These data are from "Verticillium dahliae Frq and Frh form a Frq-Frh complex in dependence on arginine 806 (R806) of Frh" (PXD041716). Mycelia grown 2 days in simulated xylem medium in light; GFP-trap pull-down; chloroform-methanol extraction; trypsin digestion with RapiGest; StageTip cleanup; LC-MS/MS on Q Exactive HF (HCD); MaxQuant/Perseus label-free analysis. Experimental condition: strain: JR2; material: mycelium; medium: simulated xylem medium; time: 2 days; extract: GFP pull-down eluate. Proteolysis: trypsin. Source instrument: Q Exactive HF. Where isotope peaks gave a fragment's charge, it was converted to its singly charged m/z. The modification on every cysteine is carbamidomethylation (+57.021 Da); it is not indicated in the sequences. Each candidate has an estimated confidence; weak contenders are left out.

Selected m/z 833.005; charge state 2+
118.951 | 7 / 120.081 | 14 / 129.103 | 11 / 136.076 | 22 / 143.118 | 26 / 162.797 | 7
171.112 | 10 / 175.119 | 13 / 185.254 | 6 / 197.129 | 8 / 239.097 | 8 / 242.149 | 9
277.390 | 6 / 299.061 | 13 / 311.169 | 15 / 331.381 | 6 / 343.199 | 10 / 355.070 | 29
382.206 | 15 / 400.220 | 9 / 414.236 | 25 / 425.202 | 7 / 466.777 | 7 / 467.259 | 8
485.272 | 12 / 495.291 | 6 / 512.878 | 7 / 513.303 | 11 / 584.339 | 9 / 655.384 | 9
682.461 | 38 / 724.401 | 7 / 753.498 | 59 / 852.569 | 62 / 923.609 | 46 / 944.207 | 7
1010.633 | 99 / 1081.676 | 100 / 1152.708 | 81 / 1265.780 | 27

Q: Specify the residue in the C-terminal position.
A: Arginine [R].

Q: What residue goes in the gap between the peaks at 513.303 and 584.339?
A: The spacing comes out at 71.036. That corresponds to alanine (A), residue mass 71.037.

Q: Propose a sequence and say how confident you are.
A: AVASALAASAVAPLLLAR
P(correct): 99%
Not ruled out: none found

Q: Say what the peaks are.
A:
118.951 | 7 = ? / 120.081 | 14 = ? / 129.103 | 11 = ? / 136.076 | 22 = ? / 143.118 | 26 = a2 / 162.797 | 7 = ?
171.112 | 10 = b2 / 175.119 | 13 = y1 / 185.254 | 6 = ? / 197.129 | 8 = ? / 239.097 | 8 = ? / 242.149 | 9 = b3
277.390 | 6 = ? / 299.061 | 13 = ? / 311.169 | 15 = b4-H2O / 331.381 | 6 = ? / 343.199 | 10 = int. ASAL / 355.070 | 29 = ?
382.206 | 15 = b5-H2O / 400.220 | 9 = b5 / 414.236 | 25 = ? / 425.202 | 7 = ? / 466.777 | 7 = ? / 467.259 | 8 = ?
485.272 | 12 = ? / 495.291 | 6 = b6-H2O / 512.878 | 7 = ? / 513.303 | 11 = b6 / 584.339 | 9 = b7 / 655.384 | 9 = b8
682.461 | 38 = y6 / 724.401 | 7 = b9-H2O / 753.498 | 59 = y7 / 852.569 | 62 = y8 / 923.609 | 46 = y9 / 944.207 | 7 = ?
1010.633 | 99 = y10 / 1081.676 | 100 = y11 / 1152.708 | 81 = y12 / 1265.780 | 27 = y13

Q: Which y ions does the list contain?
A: y1, y6, y7, y8, y9, y10, y11, y12 and y13.